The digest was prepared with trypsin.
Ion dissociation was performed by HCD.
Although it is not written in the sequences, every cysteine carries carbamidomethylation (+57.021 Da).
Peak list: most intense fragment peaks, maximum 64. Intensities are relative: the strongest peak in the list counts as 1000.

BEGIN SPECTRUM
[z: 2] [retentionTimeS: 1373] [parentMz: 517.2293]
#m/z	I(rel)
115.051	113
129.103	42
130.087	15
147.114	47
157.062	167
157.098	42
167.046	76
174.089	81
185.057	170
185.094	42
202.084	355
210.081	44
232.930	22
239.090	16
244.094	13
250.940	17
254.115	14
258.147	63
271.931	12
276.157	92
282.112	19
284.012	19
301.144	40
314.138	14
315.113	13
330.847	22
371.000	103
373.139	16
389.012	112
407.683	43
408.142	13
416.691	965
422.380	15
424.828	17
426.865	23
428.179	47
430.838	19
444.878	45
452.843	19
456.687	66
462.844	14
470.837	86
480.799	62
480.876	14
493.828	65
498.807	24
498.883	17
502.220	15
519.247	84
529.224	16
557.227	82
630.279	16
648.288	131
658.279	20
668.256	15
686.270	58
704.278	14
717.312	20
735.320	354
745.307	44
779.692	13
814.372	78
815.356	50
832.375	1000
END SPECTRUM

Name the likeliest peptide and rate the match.
1. SNPSENEEK | 99%

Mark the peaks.
129.103 is y1-H2O | 130.087 is y1-NH3 | 147.114 is y1 | 157.098 is internal PS-CO | 174.089 is a2 | 185.057 is b2-NH3 | 185.094 is internal PS | 202.084 is b2 | 244.094 is internal EN | 258.147 is y2-H2O | 276.157 is y2 | 282.112 is b3-NH3 | 314.138 is internal PSE | 373.139 is internal ENE | 407.683 is y7-H2O^2+ | 416.691 is y7^2+ | 428.179 is internal NPSE | 502.220 is y4-NH3 | 519.247 is y4 | 557.227 is internal PSENE | 630.279 is y5-H2O | 648.288 is y5 | 686.270 is internal PSENEE | 717.312 is y6-H2O | 735.320 is y6 | 814.372 is y7-H2O | 832.375 is y7

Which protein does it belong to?
DnaJ homolog subfamily C member 3 (DNAJC3, Q13217), residues 134 to 142.

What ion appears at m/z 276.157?
m/z 276.157: y2, the last 2 residues (EK), charge 1+.

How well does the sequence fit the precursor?
The m/z calculates to 517.2253, so the error is +7.8 ppm.